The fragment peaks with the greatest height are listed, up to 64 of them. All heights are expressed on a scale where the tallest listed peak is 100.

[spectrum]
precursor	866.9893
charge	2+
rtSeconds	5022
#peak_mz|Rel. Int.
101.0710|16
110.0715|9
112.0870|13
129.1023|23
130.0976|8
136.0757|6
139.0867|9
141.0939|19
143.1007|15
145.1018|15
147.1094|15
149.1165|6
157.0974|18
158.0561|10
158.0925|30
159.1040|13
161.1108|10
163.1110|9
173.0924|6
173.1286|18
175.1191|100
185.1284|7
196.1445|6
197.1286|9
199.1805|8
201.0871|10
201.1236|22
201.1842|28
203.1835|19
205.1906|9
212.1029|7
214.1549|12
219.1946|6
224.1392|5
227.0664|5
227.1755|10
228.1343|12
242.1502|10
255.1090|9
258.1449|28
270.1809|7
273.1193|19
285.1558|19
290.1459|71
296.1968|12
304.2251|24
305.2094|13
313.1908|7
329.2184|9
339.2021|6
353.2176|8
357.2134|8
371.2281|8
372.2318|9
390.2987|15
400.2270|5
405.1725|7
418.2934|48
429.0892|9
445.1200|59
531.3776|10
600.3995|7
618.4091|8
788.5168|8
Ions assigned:
175.12: y1
290.15: y2
405.17: y3
418.29: b1
531.38: b2
618.41: b3
788.52: b5
158.09: y1-17
273.12: y2-17
600.40: b3-18
390.30: a1
258.14: internal SLG
270.18: internal LGV
285.16: internal GVQ
313.19: internal QLA
357.21: internal SLGV
371.23: internal LSLG
101.07: imm. Q
112.09: imm. R-17
305.21: intact tag
Best candidate: [iTRAQ8plex]-LLSLGVQLAEDDR - 99%
PTMs: an iTRAQ 8-plex tag on the N-terminus
Chemical formula: C68[13C]7H129N20[15N]O25
Calculated mass: 1731.9674 Da
Matched intensity: 45%
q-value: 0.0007

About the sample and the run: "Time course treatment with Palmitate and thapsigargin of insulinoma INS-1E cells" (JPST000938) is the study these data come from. Taxon: Rattus rattus. The sample: material: INS-1E insulinoma cells; strain: INS-1E. Enzymatic digestion was performed using trypsin. Instrument and fragmentation method: LTQ Orbitrap Velos, HCD.